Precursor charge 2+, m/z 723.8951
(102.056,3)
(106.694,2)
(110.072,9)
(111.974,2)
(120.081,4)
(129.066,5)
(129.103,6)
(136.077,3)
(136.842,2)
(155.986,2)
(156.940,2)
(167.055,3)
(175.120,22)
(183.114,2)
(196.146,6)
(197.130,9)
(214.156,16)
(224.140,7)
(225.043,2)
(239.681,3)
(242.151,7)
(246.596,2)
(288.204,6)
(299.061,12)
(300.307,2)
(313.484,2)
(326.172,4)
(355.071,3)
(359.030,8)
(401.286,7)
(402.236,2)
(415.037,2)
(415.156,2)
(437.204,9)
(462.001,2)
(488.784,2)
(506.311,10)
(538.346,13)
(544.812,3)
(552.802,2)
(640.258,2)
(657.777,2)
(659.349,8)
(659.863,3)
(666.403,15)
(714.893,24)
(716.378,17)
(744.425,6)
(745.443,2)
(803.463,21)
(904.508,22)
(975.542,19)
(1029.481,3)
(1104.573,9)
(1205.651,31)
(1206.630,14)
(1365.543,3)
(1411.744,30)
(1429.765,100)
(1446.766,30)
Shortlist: {"QLTEATHQHLLR": "high, 99%"}
Modified residues: none
Molecular formula: C62H103N21O19
Theoretical neutral mass: 1445.7739 Da
Error: +1.2 ppm
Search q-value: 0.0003
Order not shown by the fragments: none
Ions assigned:
ion	m/z
y1	175.120
y2	288.204
y3	401.286
y4	538.346
y5	666.403
y6	803.463
y6²⁺	402.236
y7	904.508
y8	975.542
y9	1104.573
y9²⁺	552.802
y10	1205.651
y11²⁺	659.863
b2	242.151
b2-H2O	224.140
b3-NH3	326.172
b9-NH3	1029.481
a2	214.156
precursor-H2O²⁺	714.893
imm. E	102.056
imm. H	110.072

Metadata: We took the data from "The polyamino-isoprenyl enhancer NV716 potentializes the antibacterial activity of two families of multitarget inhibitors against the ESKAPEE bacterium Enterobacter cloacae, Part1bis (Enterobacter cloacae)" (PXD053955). Sample: Enterobacter cloacae. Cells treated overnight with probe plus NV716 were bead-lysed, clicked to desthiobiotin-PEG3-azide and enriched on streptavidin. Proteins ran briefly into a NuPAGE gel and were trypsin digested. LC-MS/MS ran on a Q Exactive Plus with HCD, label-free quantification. Recorded for this sample: strain: ATCC 23355; material: cell lysate; extract: streptavidin enrichment of click-labelled proteins. Cleavage enzyme: trypsin. Which instrument? Q Exactive Plus. The software merged each recognised isotope cluster into one peak at charge 1.